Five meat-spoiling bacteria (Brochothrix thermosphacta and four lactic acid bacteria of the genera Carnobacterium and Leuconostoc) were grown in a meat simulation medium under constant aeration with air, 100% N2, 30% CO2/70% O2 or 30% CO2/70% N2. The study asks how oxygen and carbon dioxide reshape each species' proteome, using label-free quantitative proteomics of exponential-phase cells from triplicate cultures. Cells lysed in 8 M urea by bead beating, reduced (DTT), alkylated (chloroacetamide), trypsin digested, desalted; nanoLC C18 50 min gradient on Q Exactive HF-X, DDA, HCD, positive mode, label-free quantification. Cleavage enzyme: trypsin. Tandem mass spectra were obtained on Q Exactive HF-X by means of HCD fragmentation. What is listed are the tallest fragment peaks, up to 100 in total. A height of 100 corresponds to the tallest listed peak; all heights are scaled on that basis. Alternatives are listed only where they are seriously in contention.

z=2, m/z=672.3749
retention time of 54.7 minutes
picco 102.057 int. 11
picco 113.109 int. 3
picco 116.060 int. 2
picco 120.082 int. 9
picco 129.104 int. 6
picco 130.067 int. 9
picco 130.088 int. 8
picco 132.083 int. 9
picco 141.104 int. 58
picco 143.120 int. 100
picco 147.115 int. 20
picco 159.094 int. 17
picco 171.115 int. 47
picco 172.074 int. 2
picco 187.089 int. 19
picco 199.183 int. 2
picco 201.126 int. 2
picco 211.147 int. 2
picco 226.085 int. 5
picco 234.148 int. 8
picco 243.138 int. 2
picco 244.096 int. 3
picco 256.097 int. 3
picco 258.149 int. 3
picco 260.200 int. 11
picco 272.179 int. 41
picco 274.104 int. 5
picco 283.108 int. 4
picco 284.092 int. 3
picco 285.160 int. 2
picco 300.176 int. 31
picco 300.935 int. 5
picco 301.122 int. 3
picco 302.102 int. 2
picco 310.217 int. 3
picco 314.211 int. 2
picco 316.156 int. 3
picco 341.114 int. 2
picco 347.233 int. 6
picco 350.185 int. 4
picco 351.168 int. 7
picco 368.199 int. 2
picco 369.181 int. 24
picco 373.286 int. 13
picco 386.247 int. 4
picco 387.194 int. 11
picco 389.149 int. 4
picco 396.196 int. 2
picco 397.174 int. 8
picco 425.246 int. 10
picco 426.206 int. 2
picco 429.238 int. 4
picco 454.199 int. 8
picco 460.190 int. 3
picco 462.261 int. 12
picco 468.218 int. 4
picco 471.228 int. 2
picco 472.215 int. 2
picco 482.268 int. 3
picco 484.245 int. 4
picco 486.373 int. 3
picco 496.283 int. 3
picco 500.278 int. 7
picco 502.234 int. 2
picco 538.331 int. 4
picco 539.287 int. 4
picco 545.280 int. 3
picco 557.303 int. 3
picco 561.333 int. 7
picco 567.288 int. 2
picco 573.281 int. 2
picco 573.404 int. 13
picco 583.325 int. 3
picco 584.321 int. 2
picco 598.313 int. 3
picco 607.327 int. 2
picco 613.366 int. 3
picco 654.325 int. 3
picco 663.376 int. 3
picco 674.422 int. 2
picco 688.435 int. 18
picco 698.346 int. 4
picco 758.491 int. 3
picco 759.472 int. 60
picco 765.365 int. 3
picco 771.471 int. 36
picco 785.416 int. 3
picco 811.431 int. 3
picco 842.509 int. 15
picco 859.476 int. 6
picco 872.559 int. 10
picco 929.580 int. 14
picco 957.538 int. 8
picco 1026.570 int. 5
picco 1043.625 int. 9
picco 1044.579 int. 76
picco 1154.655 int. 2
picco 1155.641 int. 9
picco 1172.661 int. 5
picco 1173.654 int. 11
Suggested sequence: LWSDAPLVDISK (near certain)
Chemical formula: C62H98N14O19
Calculated mass: 1342.7133 Da
Precursor mass error: +16.3 ppm
Share of listed intensity explained: 33%
Source protein: Ribosomal silencing factor RsfS (rsfS, A0A4R9CG35)
Position in protein: 115-126
Protein's organism: Carnobacterium divergens
Assigned peaks: y1+ (147.115), y2+ (234.148), y3+ (347.233), y4+ (462.261), y5+ (561.333), y6+ (674.422), y7+ (771.471), y8+ (842.509), y9+ (957.538), y10+ (1044.579), b2+ (300.176), b4+ (502.234), y1-H2O+ (129.104), y1-NH3+ (130.088), y10-H2O+ (1026.570), a2+ (272.179), int(PLV) (310.217), int(DIS) (316.156), int(WSD) (389.149), int(PLVD) (425.246), int(WSDA) (460.190), int(PLVDI) (538.331), W immonium (159.094)